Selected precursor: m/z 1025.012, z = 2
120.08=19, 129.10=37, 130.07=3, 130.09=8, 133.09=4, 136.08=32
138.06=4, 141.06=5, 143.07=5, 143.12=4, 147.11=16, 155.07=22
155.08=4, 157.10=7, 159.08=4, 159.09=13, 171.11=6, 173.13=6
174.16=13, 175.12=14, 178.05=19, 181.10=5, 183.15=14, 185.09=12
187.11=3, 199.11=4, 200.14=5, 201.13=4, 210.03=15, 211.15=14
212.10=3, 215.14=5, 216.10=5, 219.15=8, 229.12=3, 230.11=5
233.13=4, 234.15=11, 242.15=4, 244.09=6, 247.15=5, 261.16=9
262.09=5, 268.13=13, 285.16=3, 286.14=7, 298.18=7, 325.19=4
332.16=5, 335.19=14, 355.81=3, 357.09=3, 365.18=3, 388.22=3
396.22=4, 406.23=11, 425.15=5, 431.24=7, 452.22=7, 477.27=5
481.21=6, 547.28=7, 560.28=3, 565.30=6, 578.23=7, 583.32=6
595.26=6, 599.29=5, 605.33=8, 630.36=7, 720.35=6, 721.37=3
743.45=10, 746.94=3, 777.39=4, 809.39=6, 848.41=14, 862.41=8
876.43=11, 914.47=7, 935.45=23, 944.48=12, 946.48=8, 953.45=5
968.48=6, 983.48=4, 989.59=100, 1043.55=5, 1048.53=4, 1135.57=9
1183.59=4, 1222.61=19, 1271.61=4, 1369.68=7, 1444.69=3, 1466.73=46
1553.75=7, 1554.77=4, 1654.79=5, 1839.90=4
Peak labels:
1466.73 y14
129.10 y1-H2O
935.45 y9
1222.61 y12
120.08 imm(F)
147.11 y1
183.15 a2
848.41 y8
335.19 y3
211.15 b2
268.13 int. SPT-H2O
234.15 y2
876.43 y17++
406.23 y4
1135.57 y11
605.33 y6
130.09 y1-NH3
1553.75 y15
286.14 int. SPT
298.18 b3
914.47 b9
1369.68 y13
565.30 b6-H2O
720.35 y7
583.32 b6
968.48 y19++
1654.79 y16
332.16 int. SPF
477.27 y5
777.39 y15++
1554.77 b15-H2O
1048.53 y10
983.48 b10-H2O
1183.59 b12-H2O
1444.69 b14
388.22 y4-H2O
Peptide candidates:
* LPSPTSPFSSLSQDQAATSK: 0.99
Monoisotopic mass: 2048.0062 Da | Bond coverage: 19 of 19 | Species: Homo sapiens

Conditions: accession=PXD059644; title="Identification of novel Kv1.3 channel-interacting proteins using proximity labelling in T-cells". The sample material stems from Homo sapiens. Experimental condition: strain: Jurkat clone E6-1; material: cells; medium: RPMI-1640 with 10% FBS. Enzymatic digestion was performed using trypsin. Data acquired on Q Exactive. Peaks come from MaxQuant's processed lists, in which most multiply charged fragments are given as 1+.